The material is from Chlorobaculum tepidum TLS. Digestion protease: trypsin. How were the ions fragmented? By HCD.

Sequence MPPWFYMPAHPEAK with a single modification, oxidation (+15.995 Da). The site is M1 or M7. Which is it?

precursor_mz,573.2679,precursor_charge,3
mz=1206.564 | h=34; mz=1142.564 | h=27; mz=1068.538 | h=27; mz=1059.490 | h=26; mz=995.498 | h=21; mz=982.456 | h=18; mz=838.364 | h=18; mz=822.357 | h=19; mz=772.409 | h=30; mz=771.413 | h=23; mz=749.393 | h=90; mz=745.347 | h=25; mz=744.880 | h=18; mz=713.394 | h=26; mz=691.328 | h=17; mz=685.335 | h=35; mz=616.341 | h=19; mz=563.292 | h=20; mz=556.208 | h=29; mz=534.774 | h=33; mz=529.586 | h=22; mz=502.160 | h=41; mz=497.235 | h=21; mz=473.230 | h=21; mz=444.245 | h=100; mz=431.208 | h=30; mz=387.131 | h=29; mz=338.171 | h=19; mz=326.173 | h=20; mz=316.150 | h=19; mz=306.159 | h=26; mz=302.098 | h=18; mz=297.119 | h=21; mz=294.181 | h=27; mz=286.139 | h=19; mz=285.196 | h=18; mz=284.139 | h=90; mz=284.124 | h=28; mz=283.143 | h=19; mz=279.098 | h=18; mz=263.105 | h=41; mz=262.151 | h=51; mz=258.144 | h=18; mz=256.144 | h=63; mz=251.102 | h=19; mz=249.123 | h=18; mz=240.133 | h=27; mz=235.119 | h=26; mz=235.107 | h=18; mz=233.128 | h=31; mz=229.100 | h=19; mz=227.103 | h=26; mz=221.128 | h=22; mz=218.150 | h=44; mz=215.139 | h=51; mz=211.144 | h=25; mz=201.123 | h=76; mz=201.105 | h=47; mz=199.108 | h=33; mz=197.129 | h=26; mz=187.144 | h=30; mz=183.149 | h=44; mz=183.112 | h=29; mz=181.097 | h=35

y12++ at 745.347, y9 at 1059.490 and y10 at 1206.564 can be explained by M7 but not by M1. The modification is placed on M7, which gives MPPWFYM(+15.99)PAHPEAK.

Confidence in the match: confident
Marked peaks: 201.105 [a2]; 201.123 [y2-NH3]; 218.150 [y2]; 229.100 [b2]; 431.208 [int PWF]; 444.245 [y4]; 497.235 [y12+++]; 529.586 [y13+++]; 563.292 [y5-H2O]; 745.347 [y12++]; 749.393 [y7]; 822.357 [b6]; 838.364 [int PPWFYM(+15.99)]; 995.498 [y9-CH4SO]; 1059.490 [y9]; 1142.564 [y10-CH4SO]; 1206.564 [y10]